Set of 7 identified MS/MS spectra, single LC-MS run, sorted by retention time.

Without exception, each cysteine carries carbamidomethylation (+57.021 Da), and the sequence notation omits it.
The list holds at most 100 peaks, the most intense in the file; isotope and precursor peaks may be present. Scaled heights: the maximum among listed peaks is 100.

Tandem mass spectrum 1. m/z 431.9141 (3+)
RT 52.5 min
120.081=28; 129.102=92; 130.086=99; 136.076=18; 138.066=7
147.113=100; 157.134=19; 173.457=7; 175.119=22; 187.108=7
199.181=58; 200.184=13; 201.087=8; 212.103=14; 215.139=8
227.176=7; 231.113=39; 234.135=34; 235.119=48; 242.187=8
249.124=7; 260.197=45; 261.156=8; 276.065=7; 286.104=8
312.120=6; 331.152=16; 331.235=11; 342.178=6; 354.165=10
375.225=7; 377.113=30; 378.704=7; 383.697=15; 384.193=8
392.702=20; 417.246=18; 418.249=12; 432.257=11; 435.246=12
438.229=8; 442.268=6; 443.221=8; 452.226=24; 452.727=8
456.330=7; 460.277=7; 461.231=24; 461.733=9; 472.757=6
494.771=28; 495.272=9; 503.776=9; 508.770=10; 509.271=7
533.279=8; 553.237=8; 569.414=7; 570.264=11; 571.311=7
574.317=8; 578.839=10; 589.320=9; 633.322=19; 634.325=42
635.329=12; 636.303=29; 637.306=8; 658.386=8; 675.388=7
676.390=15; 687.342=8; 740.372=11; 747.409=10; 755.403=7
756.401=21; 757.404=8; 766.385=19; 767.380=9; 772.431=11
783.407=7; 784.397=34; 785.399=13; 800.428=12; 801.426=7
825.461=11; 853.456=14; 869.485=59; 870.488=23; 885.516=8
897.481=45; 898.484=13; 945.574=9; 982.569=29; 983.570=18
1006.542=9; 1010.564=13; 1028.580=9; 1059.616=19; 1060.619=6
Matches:
1) HPNSDRLTLLK, 0.99
Mods: none; Matched intensity: 32%; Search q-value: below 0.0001
Annotated peaks: 147.113 (y(1)), 260.197 (y(2)), 945.574 (y(8)), 1059.616 (y(9)), 578.839 (y(10)++), 235.119 (b(2)), 354.165 (b(6)++), 461.231 (b(8)++), 574.317 (b(10)++), 129.102 (y(1)-H2O), 130.086 (y(1)-NH3), 242.187 (y(2)-H2O), 331.152 (b(3)-H2O), 452.226 (b(8)-H2O++), 508.770 (b(9)-H2O++), 570.264 (int. PNSDR), 452.727 (b(8)-H2O++ M+1), 461.733 (b(8)++ M+1), 509.271 (b(9)-H2O++ M+1), 1060.619 (y(9) M+1)

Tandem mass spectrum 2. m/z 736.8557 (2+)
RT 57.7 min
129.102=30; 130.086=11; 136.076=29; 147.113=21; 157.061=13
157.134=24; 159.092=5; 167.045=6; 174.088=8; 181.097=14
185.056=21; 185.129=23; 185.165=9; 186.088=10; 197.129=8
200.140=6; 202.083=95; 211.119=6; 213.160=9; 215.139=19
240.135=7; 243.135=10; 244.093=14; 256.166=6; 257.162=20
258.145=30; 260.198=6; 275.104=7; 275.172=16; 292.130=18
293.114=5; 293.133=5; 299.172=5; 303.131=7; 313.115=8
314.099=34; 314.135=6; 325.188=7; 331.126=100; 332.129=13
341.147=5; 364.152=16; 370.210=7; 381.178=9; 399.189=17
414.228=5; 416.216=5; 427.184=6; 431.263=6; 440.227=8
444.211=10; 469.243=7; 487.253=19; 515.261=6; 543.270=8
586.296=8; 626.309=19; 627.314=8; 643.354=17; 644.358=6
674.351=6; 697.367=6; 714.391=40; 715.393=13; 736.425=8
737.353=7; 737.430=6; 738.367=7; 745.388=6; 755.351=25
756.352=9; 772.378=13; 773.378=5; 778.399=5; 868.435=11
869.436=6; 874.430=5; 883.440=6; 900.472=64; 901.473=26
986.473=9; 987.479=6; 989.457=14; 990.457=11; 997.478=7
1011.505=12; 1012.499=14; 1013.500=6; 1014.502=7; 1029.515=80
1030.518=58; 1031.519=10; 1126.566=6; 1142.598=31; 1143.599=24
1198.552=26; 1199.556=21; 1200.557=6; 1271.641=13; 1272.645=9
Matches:
1) SNEIEWARPDQK, 0.90
Mods: none; Matched intensity: 67%; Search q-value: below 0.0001
Annotated peaks: 147.113 (y(1)), 275.172 (y(2)), 487.253 (y(4)), 643.354 (y(5)), 714.391 (y(6)), 900.472 (y(7)), 1029.515 (y(8)), 515.261 (y(8)++), 1142.598 (y(9)), 1271.641 (y(10)), 202.083 (b(2)), 331.126 (b(3)), 444.211 (b(4)), 986.473 (b(8)), 1198.552 (b(10)), 129.102 (y(1)-H2O), 130.086 (y(1)-NH3), 257.162 (y(2)-H2O), 258.145 (y(2)-NH3), 469.243 (y(4)-H2O), 697.367 (y(6)-NH3), 883.440 (y(7)-NH3), 1011.505 (y(8)-H2O), 185.056 (b(2)-NH3), 313.115 (b(3)-H2O), 314.099 (b(3)-NH3), 427.184 (b(4)-NH3), 174.088 (a(2)), 303.131 (a(3)), 416.216 (a(4)), 215.139 (int. EI-CO), 243.135 (int. EI), 244.093 (int. NE), 341.147 (int. PDQ), 414.228 (int. WAR), 440.227 (int. ARPD), 543.270 (int. EWAR), 159.092 (Imm-W), 332.129 (b(3) M+1), 644.358 (y(5) M+1), 715.393 (y(6) M+1), 901.473 (y(7) M+1), 987.479 (b(8) M+1), 1030.518 (y(8) M+1), 1031.519 (y(8) M+2), 1143.599 (y(9) M+1), 1199.556 (b(10) M+1), 1200.557 (b(10) M+2), 1272.645 (y(10) M+1)
Looks chimeric with: ALANIDEANENAVK, 2+, precursor 736.37. Ions: 185.129 (b(2)), 256.166 (b(3)), 370.210 (b(4)), 431.263 (y(4)), 674.351 (y(6)), 745.388 (y(7)), 874.430 (y(8)), 989.457 (y(9))

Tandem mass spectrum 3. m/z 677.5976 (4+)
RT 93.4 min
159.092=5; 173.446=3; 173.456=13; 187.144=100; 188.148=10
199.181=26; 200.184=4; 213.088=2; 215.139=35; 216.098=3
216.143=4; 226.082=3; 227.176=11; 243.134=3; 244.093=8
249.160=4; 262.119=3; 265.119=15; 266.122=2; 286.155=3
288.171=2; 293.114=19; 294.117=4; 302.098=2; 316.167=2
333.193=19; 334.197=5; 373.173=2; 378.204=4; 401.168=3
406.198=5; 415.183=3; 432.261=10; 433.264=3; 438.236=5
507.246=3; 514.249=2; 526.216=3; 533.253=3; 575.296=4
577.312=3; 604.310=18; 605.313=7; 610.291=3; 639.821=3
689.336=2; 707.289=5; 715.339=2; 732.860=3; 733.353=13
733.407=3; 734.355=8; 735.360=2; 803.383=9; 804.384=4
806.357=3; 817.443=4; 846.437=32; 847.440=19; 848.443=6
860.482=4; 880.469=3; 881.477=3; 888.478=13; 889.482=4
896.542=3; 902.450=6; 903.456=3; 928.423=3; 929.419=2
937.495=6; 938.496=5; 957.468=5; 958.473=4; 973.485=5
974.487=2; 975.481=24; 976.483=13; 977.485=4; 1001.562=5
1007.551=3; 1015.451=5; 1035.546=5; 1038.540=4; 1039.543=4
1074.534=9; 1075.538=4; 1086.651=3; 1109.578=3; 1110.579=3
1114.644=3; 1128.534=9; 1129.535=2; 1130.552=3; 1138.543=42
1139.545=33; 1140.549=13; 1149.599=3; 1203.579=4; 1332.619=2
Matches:
1) ILMVRPVSFAFNEETAVNNHYQK, 0.90
Mods: none; Matched intensity: 14%; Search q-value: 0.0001
Annotated peaks: 438.236 (y(3)), 575.296 (y(4)), 689.336 (y(5)), 803.383 (y(6)), 902.450 (y(7)), 973.485 (y(8)), 1074.534 (y(9)), 1203.579 (y(10)), 1332.619 (y(11)), 227.176 (b(2)), 896.542 (b(8)), 1114.644 (b(10)), 199.181 (a(2)), 1086.651 (a(10)), 200.184 (a(2) M+1), 804.384 (y(6) M+1), 903.456 (y(7) M+1), 974.487 (y(8) M+1), 1075.538 (y(9) M+1)
Looks chimeric with: TLYELEGDVWK, 2+, precursor 676.84. Ions: 215.139 (b(2)), 333.193 (y(2)), 378.204 (b(3)), 432.261 (y(3)), 507.246 (b(4)), 604.310 (y(5)), 733.353 (y(6)), 846.437 (y(7)), 975.481 (y(8)), 1138.543 (y(9))

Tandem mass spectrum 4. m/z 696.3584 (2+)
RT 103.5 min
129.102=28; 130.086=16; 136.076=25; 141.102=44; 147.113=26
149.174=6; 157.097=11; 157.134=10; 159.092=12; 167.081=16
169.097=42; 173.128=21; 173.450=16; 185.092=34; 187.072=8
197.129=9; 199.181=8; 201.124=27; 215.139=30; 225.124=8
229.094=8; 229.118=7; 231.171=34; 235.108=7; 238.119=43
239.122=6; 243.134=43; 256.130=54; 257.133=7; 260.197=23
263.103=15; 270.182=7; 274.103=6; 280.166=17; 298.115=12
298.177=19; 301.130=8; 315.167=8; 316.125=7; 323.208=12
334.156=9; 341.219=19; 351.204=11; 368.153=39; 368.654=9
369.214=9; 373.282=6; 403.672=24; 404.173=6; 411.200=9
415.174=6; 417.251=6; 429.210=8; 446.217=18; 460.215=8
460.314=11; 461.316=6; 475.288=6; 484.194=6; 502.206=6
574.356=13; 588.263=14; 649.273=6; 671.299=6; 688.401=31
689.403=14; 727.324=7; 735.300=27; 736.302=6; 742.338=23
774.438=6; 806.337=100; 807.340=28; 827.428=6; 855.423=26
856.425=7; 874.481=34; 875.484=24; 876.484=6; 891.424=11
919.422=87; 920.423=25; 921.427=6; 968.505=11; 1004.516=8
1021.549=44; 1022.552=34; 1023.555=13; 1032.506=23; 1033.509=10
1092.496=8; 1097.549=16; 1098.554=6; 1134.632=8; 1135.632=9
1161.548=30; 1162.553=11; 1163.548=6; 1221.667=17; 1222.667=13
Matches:
1) KGDSAEM(ox)AIIELV, 0.99
Mods: oxidation on M7; Matched intensity: 38%; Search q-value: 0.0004
Annotated peaks: 231.171 (y(2)), 588.263 (b(6)), 735.300 (b(7)), 368.153 (b(7)++), 806.337 (b(8)), 403.672 (b(8)++), 919.422 (b(9)), 460.215 (b(9)++), 1032.506 (b(10)), 1161.548 (b(11)), 169.097 (b(2)-NH3), 671.299 (b(7)-CH4SO), 742.338 (b(8)-CH4SO), 855.423 (b(9)-CH4SO), 968.505 (b(10)-CH4SO), 1097.549 (b(11)-CH4SO), 891.424 (a(9)), 1004.516 (a(10)), 274.103 (int. DSA), 368.654 (b(7)++ M+1), 404.173 (b(8)++ M+1), 736.302 (b(7) M+1), 807.340 (b(8) M+1), 856.425 (b(9)-CH4SO M+1), 920.423 (b(9) M+1), 921.427 (b(9) M+2), 1033.509 (b(10) M+1), 1098.554 (b(11)-CH4SO M+1), 1162.553 (b(11) M+1), 1163.548 (b(11) M+2)
Looks chimeric with: APSIFWNNSLIK, 2+, precursor 695.38. Ions: 147.113 (y(1)), 256.130 (b(3)), 260.197 (y(2)), 369.214 (b(4)), 373.282 (y(3)), 460.314 (y(4)), 574.356 (y(5)), 688.401 (y(6)), 874.481 (y(7)), 1021.549 (y(8)), 1134.632 (y(9)), 1221.667 (y(10))

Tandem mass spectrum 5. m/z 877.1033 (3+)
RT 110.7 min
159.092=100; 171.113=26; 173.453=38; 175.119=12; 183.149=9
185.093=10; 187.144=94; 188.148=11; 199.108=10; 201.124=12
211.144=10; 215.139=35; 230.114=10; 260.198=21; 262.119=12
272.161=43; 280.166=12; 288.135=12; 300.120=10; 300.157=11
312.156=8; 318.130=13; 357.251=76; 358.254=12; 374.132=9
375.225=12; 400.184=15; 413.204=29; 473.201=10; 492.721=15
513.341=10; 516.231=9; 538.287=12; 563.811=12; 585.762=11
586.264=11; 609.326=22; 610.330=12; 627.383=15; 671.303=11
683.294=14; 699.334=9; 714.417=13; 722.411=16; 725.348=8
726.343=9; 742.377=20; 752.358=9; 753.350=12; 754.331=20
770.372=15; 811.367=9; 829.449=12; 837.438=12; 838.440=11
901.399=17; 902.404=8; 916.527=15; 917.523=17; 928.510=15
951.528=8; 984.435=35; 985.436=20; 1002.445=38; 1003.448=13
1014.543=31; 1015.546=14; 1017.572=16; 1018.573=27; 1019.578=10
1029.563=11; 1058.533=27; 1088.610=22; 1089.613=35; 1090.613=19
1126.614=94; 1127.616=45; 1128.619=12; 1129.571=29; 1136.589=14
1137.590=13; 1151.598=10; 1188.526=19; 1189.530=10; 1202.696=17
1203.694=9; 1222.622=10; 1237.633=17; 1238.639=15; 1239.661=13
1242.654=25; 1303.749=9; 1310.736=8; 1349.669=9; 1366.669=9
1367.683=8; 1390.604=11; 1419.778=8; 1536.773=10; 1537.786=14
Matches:
1) WSHNSAAFTWMALPTVDSNGVPLK, 0.99
Mods: none; Matched intensity: 40%; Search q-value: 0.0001
Annotated peaks: 260.198 (y(2)), 357.251 (y(3)), 513.341 (y(5)), 627.383 (y(6)), 714.417 (y(7)), 829.449 (y(8)), 928.510 (y(9)), 1029.563 (y(10)), 1126.614 (y(11)), 563.811 (y(11)++), 1310.736 (y(13)), 683.294 (b(6)), 754.331 (b(7)), 901.399 (b(8)), 1002.445 (b(9)), 1188.526 (b(10)), 1390.604 (b(12)), 984.435 (b(9)-H2O), 492.721 (b(9)-H2O++), 585.762 (b(10)-H2O++), 230.114 (int. SAA), 374.132 (int. DSNG), 413.204 (int. PTVD), 159.092 (Imm-W), 358.254 (y(3) M+1), 586.264 (b(10)-H2O++ M+1), 902.404 (b(8) M+1), 985.436 (b(9)-H2O M+1), 1003.448 (b(9) M+1), 1127.616 (y(11) M+1), 1128.619 (y(11) M+2), 1189.530 (b(10) M+1)
Looks chimeric with: TIGLETGELDIAYDIK, 2+, precursor 875.96. Ions: 215.139 (b(2)), 272.161 (b(3)), 375.225 (y(3)), 538.287 (y(4)), 609.326 (y(5)), 722.411 (y(6)), 837.438 (y(7)), 1136.589 (y(10)), 1237.633 (y(11))

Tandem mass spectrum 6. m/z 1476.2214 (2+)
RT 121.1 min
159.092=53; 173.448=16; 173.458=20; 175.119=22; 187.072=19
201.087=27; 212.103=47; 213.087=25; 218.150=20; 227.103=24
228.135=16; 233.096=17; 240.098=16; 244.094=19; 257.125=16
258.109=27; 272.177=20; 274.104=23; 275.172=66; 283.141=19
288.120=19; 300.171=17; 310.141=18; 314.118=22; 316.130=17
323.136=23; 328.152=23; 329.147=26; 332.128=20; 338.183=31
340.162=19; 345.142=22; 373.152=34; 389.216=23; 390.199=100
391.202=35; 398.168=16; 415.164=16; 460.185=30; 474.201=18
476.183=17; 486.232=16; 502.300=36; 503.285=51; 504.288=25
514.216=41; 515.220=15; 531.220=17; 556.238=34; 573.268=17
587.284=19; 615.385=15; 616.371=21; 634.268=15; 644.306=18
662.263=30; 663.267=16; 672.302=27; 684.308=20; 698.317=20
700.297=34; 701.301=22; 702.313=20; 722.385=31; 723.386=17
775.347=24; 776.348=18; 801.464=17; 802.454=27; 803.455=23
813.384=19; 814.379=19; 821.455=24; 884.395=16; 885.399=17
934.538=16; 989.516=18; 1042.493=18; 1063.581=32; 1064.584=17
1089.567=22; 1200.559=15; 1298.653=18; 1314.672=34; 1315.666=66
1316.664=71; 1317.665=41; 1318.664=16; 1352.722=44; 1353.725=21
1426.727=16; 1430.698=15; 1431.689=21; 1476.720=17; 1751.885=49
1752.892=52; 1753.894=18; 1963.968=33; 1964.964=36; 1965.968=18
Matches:
1) EMAEQLTGKPDPVEFTDEIVGVVEYR, 0.99
Mods: none; Matched intensity: 21%; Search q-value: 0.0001
Annotated peaks: 175.119 (y(1)), 338.183 (y(2)), 722.385 (y(6)), 821.455 (y(7)), 934.538 (y(8)), 1063.581 (y(9)), 1426.727 (y(12)), 1751.885 (y(15)), 1963.968 (y(17)), 332.128 (b(3)), 702.313 (b(6)), 1200.559 (b(11)), 314.118 (b(3)-H2O), 684.308 (b(6)-H2O), 233.096 (a(2)), 723.386 (y(6) M+1), 1064.584 (y(9) M+1), 1752.892 (y(15) M+1), 1753.894 (y(15) M+2), 1964.964 (y(17) M+1), 1965.968 (y(17) M+2)

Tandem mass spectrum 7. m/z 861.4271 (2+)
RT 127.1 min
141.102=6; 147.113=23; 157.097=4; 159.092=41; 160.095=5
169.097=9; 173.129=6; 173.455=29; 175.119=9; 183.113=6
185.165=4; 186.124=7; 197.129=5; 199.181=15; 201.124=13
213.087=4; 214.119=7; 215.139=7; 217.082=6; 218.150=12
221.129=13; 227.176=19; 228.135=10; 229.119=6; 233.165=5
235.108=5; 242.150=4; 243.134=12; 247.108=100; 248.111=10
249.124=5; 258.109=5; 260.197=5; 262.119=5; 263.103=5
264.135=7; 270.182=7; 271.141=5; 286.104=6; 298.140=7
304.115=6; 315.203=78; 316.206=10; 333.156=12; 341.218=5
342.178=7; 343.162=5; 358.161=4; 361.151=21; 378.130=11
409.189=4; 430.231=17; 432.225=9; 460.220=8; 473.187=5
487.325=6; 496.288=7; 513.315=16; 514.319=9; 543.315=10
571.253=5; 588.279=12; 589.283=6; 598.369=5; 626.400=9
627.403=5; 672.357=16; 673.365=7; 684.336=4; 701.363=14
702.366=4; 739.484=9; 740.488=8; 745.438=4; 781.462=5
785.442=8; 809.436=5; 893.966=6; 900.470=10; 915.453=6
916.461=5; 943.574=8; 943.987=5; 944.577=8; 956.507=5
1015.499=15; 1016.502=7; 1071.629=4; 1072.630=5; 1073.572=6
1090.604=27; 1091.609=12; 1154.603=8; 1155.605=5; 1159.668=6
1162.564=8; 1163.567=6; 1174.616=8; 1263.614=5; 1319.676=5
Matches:
1) LSDTMTYEFFNILK, 0.90
Mods: none; Matched intensity: 8%; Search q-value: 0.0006
Annotated peaks: 147.113 (y(1)), 260.197 (y(2)), 487.325 (y(4)), 781.462 (y(6)), 1073.572 (y(8)), 1174.616 (y(9)), 201.124 (b(2)), 183.113 (b(2)-H2O), 298.140 (b(3)-H2O), 173.129 (a(2))

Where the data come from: Sample origin: Fusobacterium nucleatum subsp. nucleatum ATCC 23726. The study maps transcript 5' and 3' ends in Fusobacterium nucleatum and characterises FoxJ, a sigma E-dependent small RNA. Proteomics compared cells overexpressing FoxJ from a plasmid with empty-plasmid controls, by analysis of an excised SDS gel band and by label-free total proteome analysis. Experimental condition: strain: ATCC 23726; material: cells; genome: NZ_CP028109.1. Peptides were produced with trypsin as the protease. Instrument used: Orbitrap Fusion. Fragmentation used: HCD.